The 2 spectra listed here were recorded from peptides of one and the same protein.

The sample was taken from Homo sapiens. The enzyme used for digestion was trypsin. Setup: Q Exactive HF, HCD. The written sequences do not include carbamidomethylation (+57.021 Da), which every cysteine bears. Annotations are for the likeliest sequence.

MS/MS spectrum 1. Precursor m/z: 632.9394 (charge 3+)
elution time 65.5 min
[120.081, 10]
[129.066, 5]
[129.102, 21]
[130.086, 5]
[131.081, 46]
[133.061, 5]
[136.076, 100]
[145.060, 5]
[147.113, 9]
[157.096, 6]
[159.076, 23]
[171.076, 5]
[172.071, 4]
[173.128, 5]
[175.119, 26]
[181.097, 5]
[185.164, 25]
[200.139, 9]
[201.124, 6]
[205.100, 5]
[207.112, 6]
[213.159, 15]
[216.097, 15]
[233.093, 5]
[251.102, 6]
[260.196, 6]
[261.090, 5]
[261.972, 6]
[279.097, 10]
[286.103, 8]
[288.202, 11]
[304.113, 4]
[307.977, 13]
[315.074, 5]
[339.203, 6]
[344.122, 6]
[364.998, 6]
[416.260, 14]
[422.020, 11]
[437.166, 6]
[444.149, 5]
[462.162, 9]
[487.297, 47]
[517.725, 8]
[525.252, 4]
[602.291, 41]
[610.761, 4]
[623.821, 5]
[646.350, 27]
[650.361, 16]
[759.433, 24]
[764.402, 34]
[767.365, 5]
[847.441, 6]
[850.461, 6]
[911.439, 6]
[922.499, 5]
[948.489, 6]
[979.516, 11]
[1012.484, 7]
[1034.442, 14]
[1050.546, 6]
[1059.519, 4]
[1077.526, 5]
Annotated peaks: 175.119: y1, 288.202: y2, 416.260: y3, 487.297: y4, 650.361: y5, 764.402: y6, 911.439: y7, 1012.484: y8, 159.076: b2, 437.166: b4, 847.441: y7-CH4SO, 948.489: y8-CH4SO, 1077.526: y9-CH4SO, 131.081: a2, 205.100: internal TM-CO, 233.093: internal TM, 251.102: internal YD-CO, 261.090: internal ME, 279.097: internal YD, 286.103: internal DST-H2O, 304.113: internal DST, 136.076: imm(Y)
Possible peptides:
- SAYDSTMETM(+15.99)NYAQIR	very strong, 98%

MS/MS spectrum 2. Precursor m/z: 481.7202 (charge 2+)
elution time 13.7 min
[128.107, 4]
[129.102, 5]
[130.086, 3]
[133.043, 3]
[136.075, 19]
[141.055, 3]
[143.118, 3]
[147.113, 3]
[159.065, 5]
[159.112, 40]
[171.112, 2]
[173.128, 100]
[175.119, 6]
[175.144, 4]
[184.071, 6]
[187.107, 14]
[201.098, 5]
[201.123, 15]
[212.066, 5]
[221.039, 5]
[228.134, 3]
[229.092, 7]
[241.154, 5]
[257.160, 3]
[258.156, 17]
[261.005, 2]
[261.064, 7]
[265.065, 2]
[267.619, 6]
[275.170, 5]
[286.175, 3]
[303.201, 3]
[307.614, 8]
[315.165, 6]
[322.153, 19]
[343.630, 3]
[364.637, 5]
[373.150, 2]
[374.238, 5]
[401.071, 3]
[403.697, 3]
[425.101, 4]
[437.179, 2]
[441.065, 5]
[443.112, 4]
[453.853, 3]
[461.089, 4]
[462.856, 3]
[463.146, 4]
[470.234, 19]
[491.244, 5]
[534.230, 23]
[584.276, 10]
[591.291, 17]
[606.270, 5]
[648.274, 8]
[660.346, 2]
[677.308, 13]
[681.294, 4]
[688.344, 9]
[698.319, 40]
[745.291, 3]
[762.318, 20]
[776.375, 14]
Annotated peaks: 175.119: y1, 322.153: y2, 437.179: y3, 534.230: y4, 267.619: y4^2, 648.274: y5, 762.318: y6, 201.123: b2, 315.165: b3, 258.156: y2-CH4SO, 470.234: y4-CH4SO, 584.276: y5-CH4SO, 698.319: y6-CH4SO, 745.291: y6-NH3, 373.150: y6-NH3^2, 173.128: a2
Possible peptides:
- SINNPDM(+15.99)R	very strong, 99%

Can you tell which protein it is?
ATP-citrate synthase (ACLY, P53396).

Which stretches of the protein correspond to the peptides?
SAYDSTMETMNYAQIR (577-592), SINNPDMR (979-986).

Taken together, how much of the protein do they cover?
A total of 24 of 1101 residues (2%).